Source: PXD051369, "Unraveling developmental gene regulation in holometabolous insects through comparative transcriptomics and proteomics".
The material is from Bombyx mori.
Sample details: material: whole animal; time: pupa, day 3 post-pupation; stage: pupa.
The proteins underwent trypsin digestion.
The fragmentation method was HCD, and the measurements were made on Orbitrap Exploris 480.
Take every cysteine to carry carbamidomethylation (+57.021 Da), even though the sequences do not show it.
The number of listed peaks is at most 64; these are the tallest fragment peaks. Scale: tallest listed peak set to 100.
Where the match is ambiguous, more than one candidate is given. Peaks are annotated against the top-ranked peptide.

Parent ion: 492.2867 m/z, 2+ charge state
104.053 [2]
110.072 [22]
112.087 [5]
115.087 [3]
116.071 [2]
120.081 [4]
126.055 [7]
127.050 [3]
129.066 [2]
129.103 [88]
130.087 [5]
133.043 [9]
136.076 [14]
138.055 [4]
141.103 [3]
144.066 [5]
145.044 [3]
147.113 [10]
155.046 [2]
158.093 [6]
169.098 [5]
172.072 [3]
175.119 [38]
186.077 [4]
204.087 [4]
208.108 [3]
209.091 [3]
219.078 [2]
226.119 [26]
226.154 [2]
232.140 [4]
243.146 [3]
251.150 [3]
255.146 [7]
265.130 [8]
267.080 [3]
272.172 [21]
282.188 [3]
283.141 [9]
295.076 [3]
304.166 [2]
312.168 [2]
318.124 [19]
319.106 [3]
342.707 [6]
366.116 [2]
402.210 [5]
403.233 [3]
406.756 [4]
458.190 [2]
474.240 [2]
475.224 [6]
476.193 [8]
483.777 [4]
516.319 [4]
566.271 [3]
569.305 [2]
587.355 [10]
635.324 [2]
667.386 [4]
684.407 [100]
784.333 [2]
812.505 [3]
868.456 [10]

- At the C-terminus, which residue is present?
  R (arginine).

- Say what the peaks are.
  175.119 = y1, 304.166 = y2, 403.233 = y3, 516.319 = y4, 587.355 = y5, 684.407 = y6, 342.707 = y6(2+), 812.505 = y7, 406.756 = y7(2+), 172.072 = b2, 158.093 = y1-NH3, 667.386 = y6-NH3, 155.046 = b2-NH3, 283.141 = b3-NH3, 226.119 = b5-NH3(2+), 272.172 = a3, 483.777 = precursor-NH3(2+), 141.103 = int. PA-CO, 169.098 = int. PA, 243.146 = int. NK, 112.087 = imm(R-NH3)

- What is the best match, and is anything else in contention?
  GNKPALVER
Match confidence: firm
Lower-ranked matches: none close

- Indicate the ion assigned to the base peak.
  m/z 684.407 is assigned as y6, that is, the last 6 residues (PALVER), charge 1+.

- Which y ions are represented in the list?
  y1, y2, y3, y4, y5, y6 and y7.

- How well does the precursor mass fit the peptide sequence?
  Calculated m/z 492.2853 implies an error of +2.9 ppm.

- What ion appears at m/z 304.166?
  The peak at m/z 304.166 is the ion y2, which here means the last 2 residues (ER), charge 1+.